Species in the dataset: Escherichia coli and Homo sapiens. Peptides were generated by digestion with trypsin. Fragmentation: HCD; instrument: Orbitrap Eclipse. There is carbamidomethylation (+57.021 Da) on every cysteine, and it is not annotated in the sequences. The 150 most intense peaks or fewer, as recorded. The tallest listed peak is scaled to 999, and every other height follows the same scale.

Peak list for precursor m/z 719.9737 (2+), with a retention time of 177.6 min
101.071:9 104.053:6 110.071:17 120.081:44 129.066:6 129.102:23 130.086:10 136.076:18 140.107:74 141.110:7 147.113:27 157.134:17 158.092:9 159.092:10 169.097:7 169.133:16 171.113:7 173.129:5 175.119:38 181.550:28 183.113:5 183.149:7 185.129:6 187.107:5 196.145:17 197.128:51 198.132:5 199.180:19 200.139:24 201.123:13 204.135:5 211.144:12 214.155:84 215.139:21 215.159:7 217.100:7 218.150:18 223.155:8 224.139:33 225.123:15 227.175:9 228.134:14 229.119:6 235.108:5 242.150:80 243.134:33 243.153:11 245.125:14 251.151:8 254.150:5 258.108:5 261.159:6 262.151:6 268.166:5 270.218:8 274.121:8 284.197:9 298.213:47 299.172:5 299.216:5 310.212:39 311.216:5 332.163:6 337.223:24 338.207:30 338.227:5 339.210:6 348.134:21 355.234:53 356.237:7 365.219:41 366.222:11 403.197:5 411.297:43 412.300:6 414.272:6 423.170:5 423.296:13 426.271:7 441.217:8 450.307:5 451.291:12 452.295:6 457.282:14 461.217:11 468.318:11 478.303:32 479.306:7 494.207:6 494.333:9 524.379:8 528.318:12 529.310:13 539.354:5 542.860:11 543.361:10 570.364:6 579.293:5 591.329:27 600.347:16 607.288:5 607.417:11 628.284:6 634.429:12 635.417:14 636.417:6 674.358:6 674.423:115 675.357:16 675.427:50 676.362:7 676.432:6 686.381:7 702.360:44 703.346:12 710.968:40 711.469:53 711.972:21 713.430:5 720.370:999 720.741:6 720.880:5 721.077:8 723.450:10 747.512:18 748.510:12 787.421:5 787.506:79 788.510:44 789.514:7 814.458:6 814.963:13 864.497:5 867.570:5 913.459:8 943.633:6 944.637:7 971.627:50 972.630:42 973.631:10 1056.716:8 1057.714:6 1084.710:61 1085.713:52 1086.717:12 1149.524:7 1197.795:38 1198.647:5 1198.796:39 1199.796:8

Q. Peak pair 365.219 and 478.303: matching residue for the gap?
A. The two peaks differ by 113.084; this matches leucine or isoleucine (L/I), residue mass 113.084.

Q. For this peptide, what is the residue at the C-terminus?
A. Lysine, K.

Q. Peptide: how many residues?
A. Length: 12 residues.

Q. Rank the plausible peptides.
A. {"QLILK(prop)LPVIFAK": "90%"}

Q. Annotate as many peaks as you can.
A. a1 (101.071), Imm-F (120.081), y1-H2O (129.102), y1-NH3 (130.086), y1 (147.113), PV-CO internal (169.133), LP-CO internal (183.149), PV internal (197.128), PV internal M+1 (198.132), LI-CO internal (199.180), y2-H2O (200.139), y2-NH3 (201.123), LP internal (211.144), a2 (214.155), a2 M+1 (215.159), y2 (218.150), b2-H2O (224.139), b2-NH3 (225.123), LI internal (227.175), b2 (242.150), b2 M+1 (243.153), IF internal (261.159), LK(prop)-CO internal (270.218), LK(prop) internal (298.213), LK(prop) internal M+1 (299.216), LPV internal (310.212), LPV internal M+1 (311.216), b3-H2O (337.223), b3-NH3 (338.207), b3-H2O M+1 (338.227), b3-NH3 M+1 (339.210), b3 (355.234), b3 M+1 (356.237), y3 (365.219), y3 M+1 (366.222), ILK(prop) internal (411.297), ILK(prop) internal M+1 (412.300), LPVI internal (423.296), b4-H2O (450.307), b4-NH3 (451.291), b4-NH3 M+1 (452.295), PVIF internal (457.282), b4 (468.318), y4 (478.303), y4 M+1 (479.306), K(prop)LPV internal (494.333), LILK(prop) internal (524.379), PVIFA internal (528.318), y9^2+ (542.860), y9^2+ M+1 (543.361), b5-H2O (634.429), b5-NH3 (635.417), b5-NH3 M+1 (636.417), y6 (674.423), y6 M+1 (675.427), y6 M+2 (676.432), precursor-H2O^2+ (710.968), precursor-H2O^2+ M+1 (711.469), precursor-H2O^2+ M+2 (711.972), b6-H2O (747.512), b6-H2O M+1 (748.510), y7 (787.506), y7 M+1 (788.510), y7 M+2 (789.514), b8-H2O (943.633), b8-H2O M+1 (944.637), y8 (971.627), y8 M+1 (972.630), y8 M+2 (973.631), b9-H2O (1056.716), b9-H2O M+1 (1057.714), y9 (1084.710), y9 M+1 (1085.713), y9 M+2 (1086.717), y10 (1197.795), y10 M+1 (1198.796), y10 M+2 (1199.796)

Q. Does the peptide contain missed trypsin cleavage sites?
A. None present.